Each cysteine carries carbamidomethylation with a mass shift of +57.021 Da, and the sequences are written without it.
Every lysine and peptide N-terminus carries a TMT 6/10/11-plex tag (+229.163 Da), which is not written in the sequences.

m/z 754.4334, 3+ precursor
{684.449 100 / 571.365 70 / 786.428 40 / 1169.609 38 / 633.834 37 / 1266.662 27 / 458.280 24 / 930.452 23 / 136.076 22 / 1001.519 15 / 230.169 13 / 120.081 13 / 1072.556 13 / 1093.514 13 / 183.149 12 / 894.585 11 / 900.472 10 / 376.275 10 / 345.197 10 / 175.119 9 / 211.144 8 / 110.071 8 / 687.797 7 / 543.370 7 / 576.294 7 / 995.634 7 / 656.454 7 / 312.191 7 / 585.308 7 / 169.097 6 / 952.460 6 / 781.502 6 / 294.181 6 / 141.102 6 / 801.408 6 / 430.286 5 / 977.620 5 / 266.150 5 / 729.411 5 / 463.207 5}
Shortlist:
1) DLLLPITPPATNPLLQCR (confidence 99%)
Molecular formula: C99[13C]4H174N25[15N]O28S; Precursor error: -1.4 ppm; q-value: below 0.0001; Source protein: Mitochondrial amidoxime-reducing component 1 (Mtarc1, Q9CW42); Location: 136-153; Taxon: Mus musculus; Neutral mass: 2260.278 Da; Order not fixed by the main ion series: P13-L14, Q16-C17
Fragment ions: y1 175.119, y3 463.207, y4 576.294, y6 786.428, y7 900.472, y8 1001.519, y9 1072.556, y10 1169.609, y10++ 585.308, y11 1266.662, y11++ 633.834, b1 345.197, b2 458.280, b3 571.365, b4 684.449, b5 781.502, b6 894.585, b7 995.634, b7-H2O 977.620, a2 430.286, a3 543.370, a4 656.454, internal-PA-CO 141.102, internal-PA 169.097, internal-LP-CO 183.149, internal-LP 211.144, internal-PPA 266.150, internal-PIT-H2O 294.181, internal-PIT 312.191, cleaved tag 230.169

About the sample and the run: Species sampled: Mus musculus. The sample: strain: C57BL/6N; sex: male and female mixed in TMT set. The digestion used trypsin. Fragment spectra were generated by HCD and measured on Orbitrap Exploris 240.